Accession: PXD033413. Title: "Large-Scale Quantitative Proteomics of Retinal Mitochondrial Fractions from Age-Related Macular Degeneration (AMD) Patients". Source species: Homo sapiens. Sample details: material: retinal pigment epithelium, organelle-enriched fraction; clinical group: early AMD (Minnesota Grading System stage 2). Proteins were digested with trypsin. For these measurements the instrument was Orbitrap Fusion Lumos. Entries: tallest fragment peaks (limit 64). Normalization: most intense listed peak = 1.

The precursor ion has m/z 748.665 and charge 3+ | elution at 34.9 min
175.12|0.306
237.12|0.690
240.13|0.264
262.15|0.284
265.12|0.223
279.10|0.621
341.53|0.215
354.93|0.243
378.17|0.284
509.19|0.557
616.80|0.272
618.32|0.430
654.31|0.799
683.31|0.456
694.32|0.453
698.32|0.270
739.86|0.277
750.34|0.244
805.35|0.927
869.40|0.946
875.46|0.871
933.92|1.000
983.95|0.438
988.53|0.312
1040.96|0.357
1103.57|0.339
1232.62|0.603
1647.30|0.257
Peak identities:
mz,ion
175.12,y1
279.10,b2
378.17,b3
654.31,y5
683.31,y11++
694.32,y17+++
750.34,b6
805.35,y13++
869.40,y14++
933.92,y15++
1040.96,y17++
First choice: YDVEKDEPVRDEN[+0.9840]GYC[+57.0215]VR
P(correct): 0.90
Mods: deamidation on N13 and carbamidomethylation on C16 | Chemical formula: C94H142N26O36S | Theoretical neutral mass: 2242.9801 Da | Observed mass: 2242.973 Da | Order taken from the database: P8-N13, G14-V17